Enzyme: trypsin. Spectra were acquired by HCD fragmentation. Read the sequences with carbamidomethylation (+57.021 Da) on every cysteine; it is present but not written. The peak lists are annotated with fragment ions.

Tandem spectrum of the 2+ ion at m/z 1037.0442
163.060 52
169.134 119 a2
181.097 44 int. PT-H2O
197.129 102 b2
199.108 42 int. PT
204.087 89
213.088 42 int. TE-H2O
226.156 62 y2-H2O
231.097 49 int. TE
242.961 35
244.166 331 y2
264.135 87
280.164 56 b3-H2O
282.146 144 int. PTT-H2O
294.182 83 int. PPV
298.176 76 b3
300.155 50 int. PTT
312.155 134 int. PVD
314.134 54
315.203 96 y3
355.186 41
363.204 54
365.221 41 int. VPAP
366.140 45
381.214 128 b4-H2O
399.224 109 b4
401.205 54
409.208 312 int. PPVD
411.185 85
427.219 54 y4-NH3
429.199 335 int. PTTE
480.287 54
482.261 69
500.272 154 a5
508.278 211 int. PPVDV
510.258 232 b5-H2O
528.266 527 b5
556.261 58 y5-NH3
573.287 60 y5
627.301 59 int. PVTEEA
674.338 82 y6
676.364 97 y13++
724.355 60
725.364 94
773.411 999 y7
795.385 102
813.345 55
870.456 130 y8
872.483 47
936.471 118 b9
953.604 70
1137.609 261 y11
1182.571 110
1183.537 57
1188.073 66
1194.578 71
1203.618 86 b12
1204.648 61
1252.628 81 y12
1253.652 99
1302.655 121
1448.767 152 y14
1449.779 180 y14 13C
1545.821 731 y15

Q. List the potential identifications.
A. VPTTEPPVDVPAPVTEEAPK
Confidence in the match: 99%